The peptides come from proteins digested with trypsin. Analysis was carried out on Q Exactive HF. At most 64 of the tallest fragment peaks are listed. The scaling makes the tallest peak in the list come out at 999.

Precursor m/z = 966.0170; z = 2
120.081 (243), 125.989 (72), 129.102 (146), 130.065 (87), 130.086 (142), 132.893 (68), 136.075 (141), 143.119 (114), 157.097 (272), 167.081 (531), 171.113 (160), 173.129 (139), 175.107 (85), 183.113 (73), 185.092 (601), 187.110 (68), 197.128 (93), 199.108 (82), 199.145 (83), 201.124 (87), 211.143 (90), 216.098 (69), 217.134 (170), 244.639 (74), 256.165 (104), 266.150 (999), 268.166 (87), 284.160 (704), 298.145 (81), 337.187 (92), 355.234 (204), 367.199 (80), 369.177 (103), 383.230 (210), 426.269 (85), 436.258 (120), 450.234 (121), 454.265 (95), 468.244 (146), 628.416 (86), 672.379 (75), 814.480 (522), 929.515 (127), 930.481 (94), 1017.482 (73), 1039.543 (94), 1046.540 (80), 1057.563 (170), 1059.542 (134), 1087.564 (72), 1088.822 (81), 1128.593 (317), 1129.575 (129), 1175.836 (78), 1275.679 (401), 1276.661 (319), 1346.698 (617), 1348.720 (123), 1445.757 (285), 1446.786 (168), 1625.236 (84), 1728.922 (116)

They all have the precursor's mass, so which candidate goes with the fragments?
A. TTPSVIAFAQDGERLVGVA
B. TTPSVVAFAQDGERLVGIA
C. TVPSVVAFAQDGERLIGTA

Result: B, TTPSVVAFAQDGERLVGIA. Matching the b and y ions to the spectrum gives 2 for A, 9 for B and 2 for C.

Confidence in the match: 99%
Matched peaks: 120.081 [immonium F], 175.107 [a2], 185.092 [b2-H2O], 266.150 [int. PSV-H2O], 284.160 [int. PSV], 369.177 [b4-H2O], 383.230 [int. PSVV], 454.265 [int. PSVVA], 468.244 [b5-H2O], 628.416 [y6], 814.480 [y8], 929.515 [y9], 1039.543 [y10-H2O], 1057.563 [y10], 1128.593 [y11], 1275.679 [y12], 1346.698 [y13], 1445.757 [y14], 1728.922 [b17]